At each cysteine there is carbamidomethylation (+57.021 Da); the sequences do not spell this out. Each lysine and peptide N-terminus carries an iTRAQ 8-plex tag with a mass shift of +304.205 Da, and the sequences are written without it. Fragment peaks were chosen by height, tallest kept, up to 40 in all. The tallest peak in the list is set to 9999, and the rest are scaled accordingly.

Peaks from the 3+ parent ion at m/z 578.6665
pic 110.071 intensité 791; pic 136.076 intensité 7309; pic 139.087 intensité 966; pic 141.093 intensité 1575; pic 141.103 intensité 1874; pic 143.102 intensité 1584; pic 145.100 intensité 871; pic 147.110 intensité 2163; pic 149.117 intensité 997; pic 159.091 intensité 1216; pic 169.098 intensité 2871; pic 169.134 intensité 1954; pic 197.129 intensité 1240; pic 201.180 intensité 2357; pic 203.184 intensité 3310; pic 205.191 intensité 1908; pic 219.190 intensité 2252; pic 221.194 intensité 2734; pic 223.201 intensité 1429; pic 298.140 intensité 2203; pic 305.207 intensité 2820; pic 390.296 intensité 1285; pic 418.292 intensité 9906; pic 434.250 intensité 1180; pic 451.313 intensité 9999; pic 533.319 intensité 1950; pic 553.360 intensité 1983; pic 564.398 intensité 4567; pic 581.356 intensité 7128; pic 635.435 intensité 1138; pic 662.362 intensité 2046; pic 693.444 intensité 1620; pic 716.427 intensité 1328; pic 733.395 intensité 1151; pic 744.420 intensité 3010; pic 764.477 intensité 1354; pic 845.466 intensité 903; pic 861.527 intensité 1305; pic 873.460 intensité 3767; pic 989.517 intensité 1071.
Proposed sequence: LYYEPAELK
Conf.: confident, 99%
Modifications: only the fixed ones; Mass error: -4.9 ppm; Bond coverage: 8 of 8; Observed mass: 1732.978 Da; Order not shown by the fragments: none
Interpreted peaks:
mz,ion
136.076,imm. Y
141.103,internal-PA-CO
169.098,internal-PA
298.140,internal-EPA
390.296,a1
418.292,b1
451.313,y1
553.360,a2
564.398,y2
581.356,b2
693.444,y3
716.427,a3
744.420,b3
764.477,y4
845.466,a4
861.527,y5
873.460,b4

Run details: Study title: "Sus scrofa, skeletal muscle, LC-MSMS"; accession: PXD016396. The biological source of the sample is Sus scrofa domesticus. Sample details: run type: fraction series; strain: Duroc x Landrace x Large White crossbred; material: longissimus dorsi skeletal muscle; multiplexed diets: control (1.31% lysine), lysine deficiency (0.83% lysine), lysine rescue, pooled reference; fraction: 12. Digest: trypsin. The mass spectrometer used was Orbitrap Fusion, with HCD as the fragmentation method.